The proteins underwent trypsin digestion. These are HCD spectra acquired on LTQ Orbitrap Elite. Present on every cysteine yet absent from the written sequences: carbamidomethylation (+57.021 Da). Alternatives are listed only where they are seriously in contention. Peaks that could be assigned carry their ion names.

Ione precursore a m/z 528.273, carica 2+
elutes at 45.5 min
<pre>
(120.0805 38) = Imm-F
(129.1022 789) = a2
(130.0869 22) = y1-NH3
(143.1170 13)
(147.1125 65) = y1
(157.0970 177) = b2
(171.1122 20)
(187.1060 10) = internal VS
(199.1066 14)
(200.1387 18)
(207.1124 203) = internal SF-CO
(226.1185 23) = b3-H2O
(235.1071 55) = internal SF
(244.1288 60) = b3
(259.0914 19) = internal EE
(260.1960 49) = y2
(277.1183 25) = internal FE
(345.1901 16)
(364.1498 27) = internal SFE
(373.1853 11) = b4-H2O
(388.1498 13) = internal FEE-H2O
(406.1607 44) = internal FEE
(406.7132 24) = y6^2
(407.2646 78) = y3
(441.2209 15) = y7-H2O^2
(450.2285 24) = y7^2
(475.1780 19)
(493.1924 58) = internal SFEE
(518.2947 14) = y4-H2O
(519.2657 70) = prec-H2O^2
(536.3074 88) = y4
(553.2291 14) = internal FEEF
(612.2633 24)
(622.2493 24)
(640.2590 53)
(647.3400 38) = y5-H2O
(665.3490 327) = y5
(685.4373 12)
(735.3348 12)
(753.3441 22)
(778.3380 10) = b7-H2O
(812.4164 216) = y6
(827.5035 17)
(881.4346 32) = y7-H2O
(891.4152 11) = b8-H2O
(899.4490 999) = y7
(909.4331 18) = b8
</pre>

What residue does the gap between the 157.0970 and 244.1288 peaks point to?
Observed difference: 87.0318. Matching residue: serine (S). Residue mass: 87.0320.

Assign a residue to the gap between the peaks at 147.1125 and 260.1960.
Subtraction gives 113.0835, which matches the residue mass of leucine or isoleucine (L/I) (113.0841).

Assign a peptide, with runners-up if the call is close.
GVSFEEFLK
ID confidence: 0.99

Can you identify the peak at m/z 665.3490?
Peak at m/z 665.3490, assigned y5: the last 5 residues (EEFLK), charge 1+.